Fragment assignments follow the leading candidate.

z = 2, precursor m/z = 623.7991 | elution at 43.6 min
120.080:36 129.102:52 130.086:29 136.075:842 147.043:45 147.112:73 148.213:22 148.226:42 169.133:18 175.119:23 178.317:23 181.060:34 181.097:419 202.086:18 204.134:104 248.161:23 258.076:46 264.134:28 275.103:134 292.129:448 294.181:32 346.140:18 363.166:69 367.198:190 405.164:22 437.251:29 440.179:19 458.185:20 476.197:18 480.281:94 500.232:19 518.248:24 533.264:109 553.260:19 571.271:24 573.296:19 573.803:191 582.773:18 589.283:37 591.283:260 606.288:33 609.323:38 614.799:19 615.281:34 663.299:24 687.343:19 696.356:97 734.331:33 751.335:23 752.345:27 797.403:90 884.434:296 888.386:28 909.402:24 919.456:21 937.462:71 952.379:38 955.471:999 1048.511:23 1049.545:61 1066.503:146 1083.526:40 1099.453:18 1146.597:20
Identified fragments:
ion	m/z
y1 +K	147.112
y2 +G	204.134
y3 +Y	367.198
y4 +L	480.281
y5 +E	609.323
y6 +S	696.356
y7 +T	797.403
y8 +S	884.434
y9 +A	955.471
y10 +Q	1083.526
b2 +YQ	292.129
b3 +A	363.166
y1-H2O	129.102
y1-NH3	130.086
y9-H2O	937.462
y10-NH3	1066.503
y10-H2O++	533.264
b2-NH3	275.103
b3-NH3	346.140
a2	264.134
p-H2O++	614.799
p-NH3++	615.281
int(STSE)	405.164
Y immonium	136.075
Possible identities:
1) YQASTSELYGK (almost certain)
Monoisotopic mass: 1245.5877 Da; Explained intensity: 68%; Measured neutral mass: 1245.584 Da; Specificity: one end was not made by the enzyme; Residues whose order the peaks leave open: none

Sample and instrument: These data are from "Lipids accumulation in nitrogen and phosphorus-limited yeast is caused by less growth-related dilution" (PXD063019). The study covers Yarrowia lipolytica and Rhodotorula toruloides. Experimental condition: strain: IFO0880; material: cells; method: label-free data-dependent acquisition, Orbitrap Fusion Lumos. For digestion, trypsin was used. The fragments were produced by HCD.